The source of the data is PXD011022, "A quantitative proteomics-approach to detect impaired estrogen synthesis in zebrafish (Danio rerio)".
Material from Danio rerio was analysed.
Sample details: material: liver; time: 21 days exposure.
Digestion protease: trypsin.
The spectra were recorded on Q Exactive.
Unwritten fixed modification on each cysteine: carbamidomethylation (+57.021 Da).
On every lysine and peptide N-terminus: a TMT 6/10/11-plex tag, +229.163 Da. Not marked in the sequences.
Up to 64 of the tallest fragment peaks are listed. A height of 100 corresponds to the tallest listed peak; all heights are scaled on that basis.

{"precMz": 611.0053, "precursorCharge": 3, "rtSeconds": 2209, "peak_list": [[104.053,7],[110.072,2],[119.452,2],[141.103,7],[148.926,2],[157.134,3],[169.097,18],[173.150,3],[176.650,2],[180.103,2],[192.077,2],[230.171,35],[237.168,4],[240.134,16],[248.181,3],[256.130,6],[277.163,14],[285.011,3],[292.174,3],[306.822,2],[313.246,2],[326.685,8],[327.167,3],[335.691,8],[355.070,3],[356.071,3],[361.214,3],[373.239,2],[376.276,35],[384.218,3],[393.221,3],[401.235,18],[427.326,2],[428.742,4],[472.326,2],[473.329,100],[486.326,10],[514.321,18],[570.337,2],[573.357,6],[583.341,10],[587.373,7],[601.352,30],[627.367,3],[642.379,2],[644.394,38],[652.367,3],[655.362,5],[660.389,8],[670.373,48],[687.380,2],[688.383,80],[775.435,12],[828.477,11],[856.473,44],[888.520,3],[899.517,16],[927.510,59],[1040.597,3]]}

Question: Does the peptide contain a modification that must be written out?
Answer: Yes. Modification(s): oxidation on M10.

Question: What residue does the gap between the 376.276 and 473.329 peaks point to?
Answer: Gap 97.053: proline (P), residue mass 97.053.

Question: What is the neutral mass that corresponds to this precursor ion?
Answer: With 1.00728 as the proton mass, (m/z − 1.00728) × 3 = 1829.994 Da.

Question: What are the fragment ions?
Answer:
376.28 y1+ +K
473.33 y2+ +P
237.17 y2++
587.37 y3+ +N
644.39 y4+ +G
401.24 b2+ +GN
514.32 b3+ +L
601.35 b4+ +S
688.38 b5+ +S
856.47 b7+ +PA
927.51 b8+ +A
1040.60 b9+ +I
627.37 y4-NH3+
583.34 b4-H2O+
670.37 b5-H2O+
373.24 a2+
486.33 a3+
573.36 a4+
660.39 a5+
828.48 a7+
899.52 a8+
141.10 PA-CO internal
169.10 PA internal
240.13 PAA internal
256.13 SPA internal
327.17 SPAA internal
104.05 immonium M
230.17 intact tag

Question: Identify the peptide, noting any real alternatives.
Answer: {"GNLSSPAAIM(ox)GNPK": "almost certain"}

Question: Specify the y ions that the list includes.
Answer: y1, y2, y3 and y4.

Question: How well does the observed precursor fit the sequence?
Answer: A theoretical m/z of 611.0098 puts the error at -7.3 ppm.

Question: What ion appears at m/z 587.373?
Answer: The ion observed at m/z 587.373 is y3+. It represents the last 3 residues (NPK), charge 1+.